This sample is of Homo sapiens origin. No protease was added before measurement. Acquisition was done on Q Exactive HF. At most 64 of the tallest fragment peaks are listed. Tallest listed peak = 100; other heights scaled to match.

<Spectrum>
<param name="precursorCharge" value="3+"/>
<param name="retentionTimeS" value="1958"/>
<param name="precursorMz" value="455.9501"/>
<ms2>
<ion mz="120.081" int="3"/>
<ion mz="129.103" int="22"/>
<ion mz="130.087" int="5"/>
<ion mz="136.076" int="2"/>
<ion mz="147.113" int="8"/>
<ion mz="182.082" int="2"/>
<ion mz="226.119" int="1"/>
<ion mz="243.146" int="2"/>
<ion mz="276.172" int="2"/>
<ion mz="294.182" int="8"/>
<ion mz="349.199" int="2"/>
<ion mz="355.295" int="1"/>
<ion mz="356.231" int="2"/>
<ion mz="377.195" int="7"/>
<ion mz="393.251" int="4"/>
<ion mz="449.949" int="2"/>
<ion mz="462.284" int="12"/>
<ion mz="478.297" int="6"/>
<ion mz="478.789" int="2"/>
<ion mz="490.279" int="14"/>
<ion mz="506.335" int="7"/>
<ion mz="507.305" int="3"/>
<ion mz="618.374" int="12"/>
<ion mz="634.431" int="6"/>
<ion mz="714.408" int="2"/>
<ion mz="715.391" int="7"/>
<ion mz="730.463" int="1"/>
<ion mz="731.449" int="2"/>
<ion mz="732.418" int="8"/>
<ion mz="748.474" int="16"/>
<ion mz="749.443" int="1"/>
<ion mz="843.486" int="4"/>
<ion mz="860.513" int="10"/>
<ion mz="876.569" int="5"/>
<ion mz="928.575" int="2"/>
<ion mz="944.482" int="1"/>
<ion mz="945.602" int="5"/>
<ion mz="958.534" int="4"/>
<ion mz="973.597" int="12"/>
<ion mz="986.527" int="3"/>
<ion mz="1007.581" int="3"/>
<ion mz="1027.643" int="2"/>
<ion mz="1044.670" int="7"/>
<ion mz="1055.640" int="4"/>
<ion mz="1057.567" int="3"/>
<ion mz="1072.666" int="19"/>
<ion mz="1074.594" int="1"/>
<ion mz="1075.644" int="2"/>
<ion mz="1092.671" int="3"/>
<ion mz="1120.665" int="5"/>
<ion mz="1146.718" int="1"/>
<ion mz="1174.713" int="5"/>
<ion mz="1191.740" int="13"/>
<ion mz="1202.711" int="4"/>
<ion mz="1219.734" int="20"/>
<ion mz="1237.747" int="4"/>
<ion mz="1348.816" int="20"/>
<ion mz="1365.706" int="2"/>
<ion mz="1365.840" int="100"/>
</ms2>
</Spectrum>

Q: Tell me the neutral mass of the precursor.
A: The m/z less the proton mass (1.00728), all multiplied by 3, is 1364.828 Da.

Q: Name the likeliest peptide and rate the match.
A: RGYIKNKLVFK
Confidence: almost certain
Close rivals: none in contention

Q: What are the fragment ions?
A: 1365.840 (precursor), 129.103 (y1-H2O), 1219.734 (b10), 1072.666 (b9), 748.474 (y6), 490.279 (b4), 1191.740 (a10), 462.284 (a4), 973.597 (b8), 618.374 (b5), 860.513 (b7), 732.418 (b6), 294.182 (y2), 147.113 (y1), 377.195 (b3), 715.391 (b6-NH3), 1044.670 (a9), 506.335 (y4), 634.431 (y5), 478.297 (b8-H2O²⁺), 945.602 (a8), 130.087 (y1-NH3), 876.569 (y7), 1202.711 (b10-NH3), 393.251 (y3), 1055.640 (b9-NH3), 843.486 (b7-NH3), 120.081 (Imm-F), 449.949 (precursor-H2O³⁺), 478.789 (b8-NH3²⁺), 714.408 (b6-H2O), 731.449 (y6-NH3), 349.199 (a3), 136.076 (Imm-Y), 243.146 (KN internal), 356.231 (IKN internal), 276.172 (y2-H2O)

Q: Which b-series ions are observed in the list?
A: b3, b4, b5, b6, b7, b8, b9 and b10.

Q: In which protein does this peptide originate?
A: Dolichyl-diphosphooligosaccharide--protein glycosyltransferase subunit STT3B (STT3B, Q8TCJ2), residues 806 to 816.

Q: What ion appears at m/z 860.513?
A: You are looking at b7 at m/z 860.513, which corresponds to the first 7 residues (RGYIKNK), charge 1+.

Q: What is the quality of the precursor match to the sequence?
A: The expected m/z is 455.9504, making the error -0.6 ppm.